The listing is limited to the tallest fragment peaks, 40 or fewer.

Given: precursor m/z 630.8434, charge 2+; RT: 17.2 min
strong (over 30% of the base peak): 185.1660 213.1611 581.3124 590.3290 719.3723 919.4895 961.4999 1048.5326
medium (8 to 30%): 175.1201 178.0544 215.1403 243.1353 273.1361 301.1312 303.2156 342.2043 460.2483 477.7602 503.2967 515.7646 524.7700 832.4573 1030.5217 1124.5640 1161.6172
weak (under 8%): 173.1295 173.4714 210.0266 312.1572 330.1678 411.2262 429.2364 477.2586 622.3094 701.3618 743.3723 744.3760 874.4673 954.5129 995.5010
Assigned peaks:
ion	m/z
y1 +R	175.1201
y2 +K	303.2156
y4 +AE	503.2967
y5 +S	590.3290
y6 +E	719.3723
y7 +L	832.4573
y8 +S	919.4895
y8^2+	460.2483
y9 +E	1048.5326
y9^2+	524.7700
y10 +L	1161.6172
y10^2+	581.3124
b2 +VL	213.1611
b3 +E	342.2043
b4 +S	429.2364
y6-18	701.3618
y9-18	1030.5217
y9-18^2+	515.7646
b4-18	411.2262
a2	185.1660
internal-LE-28	215.1403
internal-LE	243.1353
internal-LES-18	312.1572
internal-LES	330.1678
Top candidate: VLESLESAEKR
Probability: 0.99
PTMs: none
Elemental formula: C53H93N15O20
Monoisotopic mass: 1259.6721 Da
Explained intensity: 79%
Organism: Kuenenia stuttgartiensis
Measured neutral mass: 1259.672 Da
Peptide ends: one end was not made by the enzyme

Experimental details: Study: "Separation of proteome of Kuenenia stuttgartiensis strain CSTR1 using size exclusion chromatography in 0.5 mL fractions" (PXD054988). Organism of origin: Candidatus Kuenenia stuttgartensis. The sample: run type: fraction series; strain: CSTR1; material: cell extract; extract: size exclusion fraction F17 (0.5 mL); fraction: F17. Proteins were proteolysed with trypsin. Spectra were acquired by HCD fragmentation; the instrument was Orbitrap Fusion.